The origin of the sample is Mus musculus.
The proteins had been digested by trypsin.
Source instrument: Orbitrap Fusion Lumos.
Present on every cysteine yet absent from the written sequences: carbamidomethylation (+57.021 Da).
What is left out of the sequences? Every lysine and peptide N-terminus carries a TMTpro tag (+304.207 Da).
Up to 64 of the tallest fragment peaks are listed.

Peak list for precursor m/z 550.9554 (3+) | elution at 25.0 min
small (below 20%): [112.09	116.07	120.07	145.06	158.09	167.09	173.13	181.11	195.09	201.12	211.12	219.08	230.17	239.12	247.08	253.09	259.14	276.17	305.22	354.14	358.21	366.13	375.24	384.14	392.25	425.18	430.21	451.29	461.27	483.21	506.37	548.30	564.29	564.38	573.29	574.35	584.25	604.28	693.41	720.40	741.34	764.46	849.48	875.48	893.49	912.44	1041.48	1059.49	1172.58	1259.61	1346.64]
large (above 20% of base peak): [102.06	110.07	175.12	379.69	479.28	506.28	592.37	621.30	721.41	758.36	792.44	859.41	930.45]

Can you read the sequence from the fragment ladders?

Precursor m/z = 550.9554, charge = 3+, neutral mass = 1649.844 Da.

Reading the y ions from the C-terminus, with water plus a proton (19.018) as the start:
y1 175.12: +156.10 = R
y2 276.17: +101.05 = T
y3 375.24: +99.07 = V
y4 506.28: +131.04 = M
y5 621.30: +115.02 = D
y6 758.36: +137.06 = H
y7 859.41: +101.05 = T
y8 930.45: +71.04 = A
y9 1059.49: +129.04 = E
y10 1172.58: +113.09 = L/I
y11 1259.61: +87.03 = S
Last y -> MH+ (whole peptide): 391.24 = S with the terminal +304.21

b ladder from the N-terminus, baseline proton = 1.007:
b1 392.25: +391.24 = S with the terminal +304.21
b2 479.28: +87.03 = S
b3 592.37: +113.09 = L/I
b4 721.41: +129.04 = E
b5 792.44: +71.03 = A
b6 893.49: +101.05 = T

Match = SSLEATHDMVTR, mass (calc.) = 1649.837 Da. These steps cannot tell L from I.

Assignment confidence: 99%
Interpreted peaks:
| m/z | ion |
|---|---|
| 102.06 | Imm-E |
| 110.07 | Imm-H |
| 112.09 | Imm-R-NH3 |
| 158.09 | y1-NH3 |
| 173.13 | internal SL-CO |
| 175.12 | y1 |
| 201.12 | internal SL |
| 211.12 | internal TH-CO |
| 219.08 | internal DM-CO |
| 239.12 | internal TH |
| 247.08 | internal DM |
| 253.09 | internal HD |
| 259.14 | y2-NH3 |
| 276.17 | y2 |
| 305.22 | intact tag |
| 354.14 | internal THD |
| 358.21 | y3-NH3 |
| 375.24 | y3 |
| 379.69 | y6++ |
| 384.14 | internal HDM |
| 392.25 | b1 |
| 425.18 | internal ATHD |
| 430.21 | y7++ |
| 451.29 | a2 |
| 461.27 | b2-H2O |
| 479.28 | b2 |
| 483.21 | internal HDMV |
| 506.28 | y4 |
| 564.29 | b8-H2O++ |
| 573.29 | b8++ |
| 574.35 | b3-H2O |
| 592.37 | b3 |
| 621.30 | y5 |
| 693.41 | a4 |
| 721.41 | b4 |
| 741.34 | y6-NH3 |
| 758.36 | y6 |
| 792.44 | b5 |
| 859.41 | y7 |
| 875.48 | b6-H2O |
| 893.49 | b6 |
| 912.44 | y8-H2O |
| 930.45 | y8 |
| 1041.48 | y9-H2O |
| 1059.49 | y9 |
| 1172.58 | y10 |
| 1259.61 | y11 |